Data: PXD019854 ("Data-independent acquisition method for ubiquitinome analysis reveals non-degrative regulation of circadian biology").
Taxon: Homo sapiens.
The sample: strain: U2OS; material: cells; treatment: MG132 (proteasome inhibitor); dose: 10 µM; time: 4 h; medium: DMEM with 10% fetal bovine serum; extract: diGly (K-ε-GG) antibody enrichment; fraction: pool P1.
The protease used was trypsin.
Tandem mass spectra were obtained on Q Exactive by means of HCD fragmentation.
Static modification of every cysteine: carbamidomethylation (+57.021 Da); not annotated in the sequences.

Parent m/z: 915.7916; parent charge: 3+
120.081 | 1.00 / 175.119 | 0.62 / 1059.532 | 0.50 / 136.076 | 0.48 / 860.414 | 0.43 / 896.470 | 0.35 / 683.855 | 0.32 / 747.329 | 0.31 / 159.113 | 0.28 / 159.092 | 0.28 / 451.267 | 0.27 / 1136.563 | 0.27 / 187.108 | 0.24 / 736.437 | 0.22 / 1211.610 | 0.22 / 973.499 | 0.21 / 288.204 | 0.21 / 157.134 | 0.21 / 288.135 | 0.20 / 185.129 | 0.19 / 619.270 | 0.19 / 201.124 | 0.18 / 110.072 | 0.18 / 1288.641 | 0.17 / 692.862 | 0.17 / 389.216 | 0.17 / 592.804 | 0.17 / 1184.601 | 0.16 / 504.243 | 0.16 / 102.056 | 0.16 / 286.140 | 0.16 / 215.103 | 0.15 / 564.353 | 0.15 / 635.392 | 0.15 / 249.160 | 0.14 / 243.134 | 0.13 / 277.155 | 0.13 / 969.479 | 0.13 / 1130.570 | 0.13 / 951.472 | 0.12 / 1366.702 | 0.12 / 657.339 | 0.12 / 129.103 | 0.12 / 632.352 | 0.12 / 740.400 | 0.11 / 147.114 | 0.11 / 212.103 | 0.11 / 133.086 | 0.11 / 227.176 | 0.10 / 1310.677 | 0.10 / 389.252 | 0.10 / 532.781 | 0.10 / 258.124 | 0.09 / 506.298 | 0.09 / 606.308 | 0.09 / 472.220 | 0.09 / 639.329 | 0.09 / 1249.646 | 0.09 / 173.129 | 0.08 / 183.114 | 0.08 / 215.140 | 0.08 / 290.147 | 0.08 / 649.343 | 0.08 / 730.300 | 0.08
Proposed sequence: LGFGGPAGPGASLEVFGTAYCTALYLR
Confidence: 0.90
Modified residues: only the fixed ones
Elemental formula: C126H189N31O36S
Calculated monoisotopic mass: 2744.3632 Da
Precursor mass error: -3.7 ppm
Explained intensity: 53%
Bond coverage: 14 of 26
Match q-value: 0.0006
Protein match: Glycerol-3-phosphate phosphatase (PGP, A6NDG6)
Location: 84-110
Species: Homo sapiens
Neutral mass: 2744.353 Da
Order not fixed by the main ion series: L1-G8, P9-S12, L13-E14, G17-T18
Ion assignments:
120.081 | 1.00 imm F / 175.119 | 0.62 y1 / 1059.532 | 0.50 y8 / 136.076 | 0.48 imm Y / 860.414 | 0.43 n/a / 896.470 | 0.35 y7 / 683.855 | 0.32 n/a / 747.329 | 0.31 n/a / 159.113 | 0.28 n/a / 159.092 | 0.28 n/a / 451.267 | 0.27 y3 / 1136.563 | 0.27 n/a / 187.108 | 0.24 n/a / 736.437 | 0.22 y6 / 1211.610 | 0.22 b14 / 973.499 | 0.21 n/a / 288.204 | 0.21 y2 / 157.134 | 0.21 internal AL-CO / 288.135 | 0.20 n/a / 185.129 | 0.19 internal AL / 619.270 | 0.19 n/a / 201.124 | 0.18 internal SL / 110.072 | 0.18 n/a / 1288.641 | 0.17 y11 / 692.862 | 0.17 n/a / 389.216 | 0.17 n/a / 592.804 | 0.17 n/a / 1184.601 | 0.16 n/a / 504.243 | 0.16 n/a / 102.056 | 0.16 imm E / 286.140 | 0.16 n/a / 215.103 | 0.15 n/a / 564.353 | 0.15 y4 / 635.392 | 0.15 y5 / 249.160 | 0.14 internal LY-CO / 243.134 | 0.13 internal LE / 277.155 | 0.13 internal LY / 969.479 | 0.13 b12 / 1130.570 | 0.13 y9 / 951.472 | 0.12 b12-H2O / 1366.702 | 0.12 n/a / 657.339 | 0.12 b8 / 129.103 | 0.12 n/a / 632.352 | 0.12 n/a / 740.400 | 0.11 n/a / 147.114 | 0.11 n/a / 212.103 | 0.11 internal GGP / 133.086 | 0.11 n/a / 227.176 | 0.10 n/a / 1310.677 | 0.10 b15 / 389.252 | 0.10 n/a / 532.781 | 0.10 n/a / 258.124 | 0.09 n/a / 506.298 | 0.09 n/a / 606.308 | 0.09 n/a / 472.220 | 0.09 n/a / 639.329 | 0.09 b8-H2O / 1249.646 | 0.09 n/a / 173.129 | 0.08 internal SL-CO / 183.114 | 0.08 internal SL-H2O / 215.140 | 0.08 internal LE-CO / 290.147 | 0.08 n/a / 649.343 | 0.08 n/a / 730.300 | 0.08 n/a